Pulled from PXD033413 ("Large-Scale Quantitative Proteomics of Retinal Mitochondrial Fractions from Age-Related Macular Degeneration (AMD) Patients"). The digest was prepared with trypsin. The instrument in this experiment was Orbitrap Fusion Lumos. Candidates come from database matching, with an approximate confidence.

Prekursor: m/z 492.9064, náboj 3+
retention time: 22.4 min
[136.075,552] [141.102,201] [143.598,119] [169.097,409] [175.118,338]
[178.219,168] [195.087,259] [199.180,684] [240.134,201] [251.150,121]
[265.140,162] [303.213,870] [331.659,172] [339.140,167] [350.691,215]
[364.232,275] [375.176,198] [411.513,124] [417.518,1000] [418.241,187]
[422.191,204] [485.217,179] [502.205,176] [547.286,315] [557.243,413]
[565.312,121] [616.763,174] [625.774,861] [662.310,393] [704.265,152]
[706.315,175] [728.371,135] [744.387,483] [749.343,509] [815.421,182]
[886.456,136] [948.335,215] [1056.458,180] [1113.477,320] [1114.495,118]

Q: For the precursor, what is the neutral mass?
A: M = (m/z − 1.00728) × 3 = 1475.697 Da.

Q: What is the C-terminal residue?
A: R, arginine.

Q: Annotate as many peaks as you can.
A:
417.518 y11+++
303.213 y2
625.774 y11++
199.180 a2
136.075 immonium Y
749.343 y6
557.243 y10++
662.310 y5
175.118 y1
1113.477 y10
547.286 y4
364.232 b3
195.087 internal-HG
375.176 y6++
418.241 y3
1056.458 y9
485.217 y8++
616.763 y11-H2O++
331.659 y5++
339.140 internal-HGSG
265.140 y4-H2O++
728.371 b7
565.312 b6
251.150 internal-IH
143.598 y2-NH3++

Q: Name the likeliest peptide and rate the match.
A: IIHGSGYSDEDKR [95%]